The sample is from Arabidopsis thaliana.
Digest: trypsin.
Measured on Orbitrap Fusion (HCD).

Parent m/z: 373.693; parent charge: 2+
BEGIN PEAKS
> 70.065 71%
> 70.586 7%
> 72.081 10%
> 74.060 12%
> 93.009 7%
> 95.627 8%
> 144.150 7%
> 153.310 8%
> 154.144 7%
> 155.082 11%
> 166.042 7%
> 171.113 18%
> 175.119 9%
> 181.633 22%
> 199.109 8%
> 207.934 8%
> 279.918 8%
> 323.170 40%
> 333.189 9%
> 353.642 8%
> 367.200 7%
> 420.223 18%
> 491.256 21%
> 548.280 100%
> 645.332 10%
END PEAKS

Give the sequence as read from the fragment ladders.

In neutral form, the 2+ precursor at m/z 373.693 has a mass of 745.371 Da.

y ladder from the C-terminus, baseline water + proton = 19.018:
y1 175.119: +156.101 = R
y3 333.189: +158.070 = maybe A + S, or G + T; order not shown
y4 420.223: +87.034 = S
y5 491.256: +71.033 = A
y6 548.280: +57.024 = G
y7 645.332: +97.052 = P
The gap from the last y ion to the whole peptide (MH+) is 101.05, which corresponds to T

These steps get as far as TPGAS(158.070 Da)R, leaving the gaps open.

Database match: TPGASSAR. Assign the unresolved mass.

158.070 Da is SA, whose residues add up to 158.069.
Its calculated mass is 745.372 Da, and the precursor gives 745.371.

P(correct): 99%
Interpreted peaks: y1 = 175.12, y3 = 333.19, y4 = 420.22, y5 = 491.26, y6 = 548.28, y7 = 645.33, y7^2+ = 323.17, b2 = 199.11, a1 = 74.06, a2 = 171.11, int PG = 155.08, imm P = 70.07